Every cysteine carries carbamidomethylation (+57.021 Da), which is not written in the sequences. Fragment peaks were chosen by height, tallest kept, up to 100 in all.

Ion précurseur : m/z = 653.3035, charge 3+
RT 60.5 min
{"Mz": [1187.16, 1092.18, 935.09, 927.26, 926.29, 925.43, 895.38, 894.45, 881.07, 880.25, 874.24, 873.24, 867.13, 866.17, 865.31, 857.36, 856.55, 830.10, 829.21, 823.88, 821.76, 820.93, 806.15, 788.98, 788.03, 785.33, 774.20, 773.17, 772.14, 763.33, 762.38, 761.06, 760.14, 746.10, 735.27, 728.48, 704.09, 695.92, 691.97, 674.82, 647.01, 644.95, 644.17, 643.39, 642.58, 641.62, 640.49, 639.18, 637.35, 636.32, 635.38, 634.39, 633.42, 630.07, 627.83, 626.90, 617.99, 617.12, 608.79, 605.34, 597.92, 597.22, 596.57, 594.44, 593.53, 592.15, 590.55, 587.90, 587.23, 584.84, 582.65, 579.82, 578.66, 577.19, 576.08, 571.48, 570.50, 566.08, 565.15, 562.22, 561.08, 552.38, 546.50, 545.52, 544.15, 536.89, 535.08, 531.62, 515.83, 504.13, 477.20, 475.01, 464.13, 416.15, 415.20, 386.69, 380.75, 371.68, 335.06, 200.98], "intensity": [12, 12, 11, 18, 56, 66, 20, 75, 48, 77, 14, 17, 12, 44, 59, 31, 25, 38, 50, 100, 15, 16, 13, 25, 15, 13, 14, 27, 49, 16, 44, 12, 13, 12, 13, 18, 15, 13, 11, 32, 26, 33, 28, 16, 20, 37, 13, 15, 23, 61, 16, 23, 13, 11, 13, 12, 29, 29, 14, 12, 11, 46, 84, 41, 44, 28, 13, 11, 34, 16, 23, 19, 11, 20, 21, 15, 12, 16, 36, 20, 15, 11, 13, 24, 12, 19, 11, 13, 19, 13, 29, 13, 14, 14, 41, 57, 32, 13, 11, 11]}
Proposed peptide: VEWM[Oxidation]HIDMAGPVWNEK (0.95)
Modified residues: oxidation on M4
Elemental formula: C88H128N22O25S2
Precursor mass error: +1.2 ppm
Explained intensity: 17%
Order taken from the database: V1-E2, W3-M4, I6-D7, M8-A9, P11-V12, W13-K16
Fragment ions: a2 200.98 | y6++ 386.69 | b3 or y7++ 415.20 | b7++ 464.13 | b4-H2O 544.15 | b4 562.22 | b9++ 565.15 | y4 576.08 | b10++ 593.53 | y11++ 630.07 | b12++ 691.97 | y6 or y13++ 772.14 | y7 829.21 | y14++ 865.31

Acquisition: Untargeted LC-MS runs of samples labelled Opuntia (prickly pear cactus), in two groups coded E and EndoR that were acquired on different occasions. The sample was digested using trypsin. Precursor fragmentation: CID. Low-resolution MS/MS; allow 0.5 m/z on fragment masses.